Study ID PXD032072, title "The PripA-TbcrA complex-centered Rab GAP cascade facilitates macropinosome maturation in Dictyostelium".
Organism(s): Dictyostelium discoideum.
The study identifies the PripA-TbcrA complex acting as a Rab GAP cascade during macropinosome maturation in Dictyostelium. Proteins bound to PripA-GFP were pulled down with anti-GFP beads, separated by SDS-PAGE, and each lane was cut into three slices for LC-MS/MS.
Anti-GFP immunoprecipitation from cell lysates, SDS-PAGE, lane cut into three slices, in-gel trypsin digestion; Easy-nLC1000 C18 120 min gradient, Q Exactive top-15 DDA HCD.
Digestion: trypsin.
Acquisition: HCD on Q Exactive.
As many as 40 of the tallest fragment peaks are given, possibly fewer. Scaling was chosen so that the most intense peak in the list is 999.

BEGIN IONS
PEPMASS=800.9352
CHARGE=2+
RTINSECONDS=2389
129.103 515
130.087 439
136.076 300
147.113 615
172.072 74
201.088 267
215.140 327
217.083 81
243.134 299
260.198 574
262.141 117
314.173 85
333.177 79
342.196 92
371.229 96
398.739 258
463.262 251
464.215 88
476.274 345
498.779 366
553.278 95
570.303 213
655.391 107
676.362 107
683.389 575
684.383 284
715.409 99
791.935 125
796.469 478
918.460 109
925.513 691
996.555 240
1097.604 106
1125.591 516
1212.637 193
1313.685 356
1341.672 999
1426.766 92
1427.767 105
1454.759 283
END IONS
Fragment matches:
147.113  y1 +K
260.198  y2 +I
476.274  y4 +SE
676.362  y6 +AE
570.303  b6
683.389  b7 +I
342.196  b7++
796.469  b8 +I
398.739  b8++
925.513  b9 +E
463.262  b9++
996.555  b10 +A
498.779  b10++
1125.591  b11 +E
1212.637  b12 +S
1341.672  b13 +E
1454.759  b14 +I
129.103  y1-H2O
130.087  y1-NH3
371.229  y3-H2O
553.278  b6-NH3
655.391  a7
1097.604  a11
1426.766  a14
791.935  parent-H2O++
201.088  int. AE
215.140  int. IE-CO
217.083  int. ES
243.134  int. IE
314.173  int. IEA
1427.767  a14 isotope
Peptide matches:
  ARAEAAIIEAESEIK | 0.99
Share of listed intensity explained: 86%
Bond coverage: 9 of 14
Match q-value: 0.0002
From protein: Major vault protein beta (mvpB, P54659)
Location: 714-728
Protein's organism: Dictyostelium discoideum
Order not shown by the fragments: A1-A6